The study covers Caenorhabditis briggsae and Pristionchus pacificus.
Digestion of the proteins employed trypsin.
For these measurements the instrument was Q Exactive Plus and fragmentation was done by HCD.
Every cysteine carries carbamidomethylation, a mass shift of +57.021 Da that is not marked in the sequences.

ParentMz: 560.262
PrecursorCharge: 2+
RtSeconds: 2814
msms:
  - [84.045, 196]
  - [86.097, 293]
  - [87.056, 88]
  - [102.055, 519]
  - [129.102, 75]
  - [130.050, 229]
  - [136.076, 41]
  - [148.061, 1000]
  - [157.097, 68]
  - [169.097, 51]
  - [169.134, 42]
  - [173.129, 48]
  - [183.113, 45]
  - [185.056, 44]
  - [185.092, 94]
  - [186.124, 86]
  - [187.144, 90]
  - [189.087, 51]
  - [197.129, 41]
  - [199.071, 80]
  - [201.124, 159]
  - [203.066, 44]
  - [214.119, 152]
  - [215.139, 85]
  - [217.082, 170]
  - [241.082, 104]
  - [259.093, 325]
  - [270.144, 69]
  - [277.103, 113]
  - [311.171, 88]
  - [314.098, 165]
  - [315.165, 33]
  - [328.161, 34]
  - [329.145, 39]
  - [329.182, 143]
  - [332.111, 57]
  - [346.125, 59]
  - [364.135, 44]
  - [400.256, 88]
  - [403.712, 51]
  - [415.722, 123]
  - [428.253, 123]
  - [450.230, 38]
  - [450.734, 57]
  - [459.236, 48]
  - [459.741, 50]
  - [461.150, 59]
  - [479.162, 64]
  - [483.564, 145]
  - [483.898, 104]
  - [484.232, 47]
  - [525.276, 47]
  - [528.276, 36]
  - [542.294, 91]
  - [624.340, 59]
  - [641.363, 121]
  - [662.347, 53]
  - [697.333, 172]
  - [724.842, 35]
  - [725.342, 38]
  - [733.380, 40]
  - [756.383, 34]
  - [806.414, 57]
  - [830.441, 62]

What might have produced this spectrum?
LTNVNVDSEE
ID confidence: almost certain

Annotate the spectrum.
y(1)+ at 148.061, y(2)+ at 277.103, y(3)+ at 364.135, y(4)+ at 479.162, b(2)+ at 215.139, b(3)+ at 329.182, b(4)+ at 428.253, b(5)+ at 542.294, b(6)+ at 641.363, b(7)+ at 756.383, y(1)-H2O+ at 130.050, y(2)-H2O+ at 259.093, y(3)-H2O+ at 346.125, y(4)-H2O+ at 461.150, b(2)-H2O+ at 197.129, b(3)-H2O+ at 311.171, b(6)-NH3+ at 624.340, a(2)+ at 187.144, a(4)+ at 400.256, int(DS-H2O) at 185.056, int(NV-CO) at 186.124, int(SE-CO) at 189.087, int(SE-H2O) at 199.071, int(DS) at 203.066, int(NV) at 214.119, int(SE) at 217.082, int(DSE-H2O) at 314.098, int(TNV) at 315.165, int(NVN) at 328.161, int(NVD) at 329.145, int(DSE) at 332.111, imm E-H2O at 84.045, imm L/I at 86.097, imm N at 87.056, imm E at 102.055

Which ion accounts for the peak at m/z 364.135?
m/z 364.135 represents y(3)+, namely the last 3 residues (SEE), charge 1+.

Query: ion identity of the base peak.
The signal at m/z 148.061 is annotated y(1)+: the last residue (E), charge 1+.

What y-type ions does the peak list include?
y1, y2, y3 and y4.